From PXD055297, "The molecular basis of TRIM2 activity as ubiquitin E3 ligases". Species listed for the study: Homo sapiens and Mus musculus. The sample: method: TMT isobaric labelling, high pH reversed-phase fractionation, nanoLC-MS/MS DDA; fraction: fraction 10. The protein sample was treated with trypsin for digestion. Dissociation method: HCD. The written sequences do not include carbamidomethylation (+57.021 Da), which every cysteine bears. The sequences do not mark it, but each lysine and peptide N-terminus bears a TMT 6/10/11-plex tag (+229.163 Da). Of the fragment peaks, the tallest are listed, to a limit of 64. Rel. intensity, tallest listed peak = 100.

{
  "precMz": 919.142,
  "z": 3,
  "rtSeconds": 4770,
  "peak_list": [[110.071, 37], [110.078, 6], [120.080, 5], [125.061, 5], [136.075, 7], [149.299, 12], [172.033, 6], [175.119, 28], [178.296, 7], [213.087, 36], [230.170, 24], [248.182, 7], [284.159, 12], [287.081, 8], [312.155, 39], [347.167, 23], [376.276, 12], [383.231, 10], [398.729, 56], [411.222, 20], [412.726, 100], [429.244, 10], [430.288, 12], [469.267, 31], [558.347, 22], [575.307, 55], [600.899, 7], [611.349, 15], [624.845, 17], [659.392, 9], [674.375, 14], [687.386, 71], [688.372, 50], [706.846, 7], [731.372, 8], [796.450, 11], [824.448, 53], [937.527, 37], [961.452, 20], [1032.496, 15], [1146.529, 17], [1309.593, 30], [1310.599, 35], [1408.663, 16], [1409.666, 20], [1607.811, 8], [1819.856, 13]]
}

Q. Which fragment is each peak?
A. y1 +R 175.12, y3 +GD 347.17, y6 +VLE 688.37, y9 +GTD 961.45, y10 +A 1032.50, y11 +N 1146.53, y12 +Y 1309.59, y13 +V 1408.66, b2 +SL 430.29, b3 +Q 558.35, b4 +E 687.39, b5 +H 824.45, b5++ 412.73, b6 +L 937.53, b6++ 469.27, b8++ +PD 575.31, b9++ +V 624.85, b10++ +V 674.38, b12-H2O++ 796.45, a4 659.39, int(PD) 213.09, int(PDV) 312.16, int(PDVV) 411.22, Imm-H 110.07, Imm-Y 136.08, whole tag 230.17, y12 isotope 1310.60, y13 isotope 1409.67

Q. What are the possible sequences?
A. SLQEHLPDVVVYNAGTDVLEGDR
P(correct): 0.99

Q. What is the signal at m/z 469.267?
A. mz=469.267; ion=b6++; description=the first 6 residues (SLQEHL), charge 2+